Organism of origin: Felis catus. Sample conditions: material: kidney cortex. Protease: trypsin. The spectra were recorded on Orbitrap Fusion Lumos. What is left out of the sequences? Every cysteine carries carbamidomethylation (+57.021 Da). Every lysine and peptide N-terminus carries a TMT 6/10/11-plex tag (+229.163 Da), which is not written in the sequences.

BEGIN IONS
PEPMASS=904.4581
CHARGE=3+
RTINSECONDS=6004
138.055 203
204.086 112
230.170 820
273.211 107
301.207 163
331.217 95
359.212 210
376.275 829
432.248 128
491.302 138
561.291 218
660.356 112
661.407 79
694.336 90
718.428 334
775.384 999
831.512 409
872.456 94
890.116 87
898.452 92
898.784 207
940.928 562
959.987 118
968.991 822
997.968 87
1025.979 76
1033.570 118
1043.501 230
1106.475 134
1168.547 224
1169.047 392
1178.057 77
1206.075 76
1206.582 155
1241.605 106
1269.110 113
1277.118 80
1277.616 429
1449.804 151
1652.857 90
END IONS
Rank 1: AMEVDERPTEQYSDIGGLDK
Confidence: 99%
Modified residues: only the fixed ones
Formula: C110[13C]8H189N27[15N]2O41S
Bonds covered: 12 of 19
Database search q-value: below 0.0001
Protein: AAA+ ATPase domain-containing protein (PSMC3, A0ABI7ZBW6)
Organism: Felis catus
Observed mass: 2710.352 Da
Annotated peaks: 775.384 (b5), 376.275 (y1), 968.991 (y15^2), 230.170 (whole tag), 940.928 (b14^2), 831.512 (y6), 1169.047 (b19^2 13C), 718.428 (y5), 1043.501 (b7-NH3), 1168.547 (b19^2), 561.291 (b3), 898.784 (parent-NH3^3), 301.207 (b1), 1206.582 (y19^2 13C), 491.302 (y2), 432.248 (b2), 1033.570 (y8), 959.987 (y15-H2O^2), 660.356 (b4), 273.211 (a1), 1241.605 (b9-NH3), 898.452 (parent-H2O^3), 694.336 (b10^2), 661.407 (y4), 1206.075 (y19^2), 1025.979 (b16^2)